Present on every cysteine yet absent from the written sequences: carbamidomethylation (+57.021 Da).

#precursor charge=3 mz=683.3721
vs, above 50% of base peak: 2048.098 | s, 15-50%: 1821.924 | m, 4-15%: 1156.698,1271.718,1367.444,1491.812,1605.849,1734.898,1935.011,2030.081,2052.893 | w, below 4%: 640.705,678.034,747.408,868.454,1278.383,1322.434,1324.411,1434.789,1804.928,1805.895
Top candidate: LLSENGYDPVYGARPLKR (prob. 90%)
Modifications: none; Chemical formula: C92H146N26O27; Mass error: +4.6 ppm; Explained intensity: 83%; Cleavages seen: 8 of 17; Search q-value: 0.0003; Protein match: Chaperone protein ClpB (clpB, P63285); Precursor neutral mass: 2047.094 Da
Annotated peaks: y10 1156.70; y11 1271.72; y12 1434.79; y13 1491.81; y14 1605.85; y15 1734.90; y16 1821.92; y17 1935.01; parent 2048.10

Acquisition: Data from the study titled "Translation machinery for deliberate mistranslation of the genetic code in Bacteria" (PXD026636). Species of origin: Escherichia coli. The study examines whether an unusual prolyl-tRNA synthetase isoform (ProRSx) and its tRNA (tRNAProA), found mainly in plant-pathogenic Streptomyces, let cells read GCU alanine codons as proline. A GFP-mCherry reporter protein was purified from Escherichia coli and analysed by mass spectrometry to detect Ala→Pro substitutions. Conditions of this sample: material: affinity-purified GFP-mCherry reporter protein; extract: trypsin and chymotrypsin digest. The protease here was trypsin. For these measurements the instrument was timsTOF Pro.